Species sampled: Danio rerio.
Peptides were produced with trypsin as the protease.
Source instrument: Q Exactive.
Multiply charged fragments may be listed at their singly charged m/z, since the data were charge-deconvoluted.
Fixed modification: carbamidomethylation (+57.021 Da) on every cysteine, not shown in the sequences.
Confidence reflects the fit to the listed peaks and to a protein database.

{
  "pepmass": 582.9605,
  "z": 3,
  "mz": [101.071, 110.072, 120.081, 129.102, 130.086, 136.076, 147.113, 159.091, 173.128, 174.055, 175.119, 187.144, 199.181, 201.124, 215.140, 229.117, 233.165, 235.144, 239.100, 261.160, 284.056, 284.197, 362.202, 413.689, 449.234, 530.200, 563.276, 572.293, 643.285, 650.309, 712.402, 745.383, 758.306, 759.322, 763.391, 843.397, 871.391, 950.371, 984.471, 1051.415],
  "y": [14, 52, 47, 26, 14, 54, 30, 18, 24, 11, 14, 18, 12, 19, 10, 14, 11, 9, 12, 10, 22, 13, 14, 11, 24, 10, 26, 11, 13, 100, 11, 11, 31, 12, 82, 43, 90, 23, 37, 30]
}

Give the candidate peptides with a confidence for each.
{"LDGGHYDLILSNSGGTK": "almost certain"}

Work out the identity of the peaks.
147.113 = y1, 362.202 = y4, 449.234 = y5, 563.276 = y6, 650.309 = y7, 763.391 = y8, 229.117 = b2, 643.285 = b6, 758.306 = b7, 871.391 = b8, 984.471 = b9, 129.102 = y1-H2O, 130.086 = y1-NH3, 745.383 = y8-H2O, 201.124 = a2, 843.397 = a8, 110.072 = Imm-H, 136.076 = Imm-Y

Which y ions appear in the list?
y1, y4, y5, y6, y7 and y8.

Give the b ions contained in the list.
b2, b6, b7, b8 and b9.

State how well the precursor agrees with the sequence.
Error +0.7 ppm vs. calculated m/z 582.9601.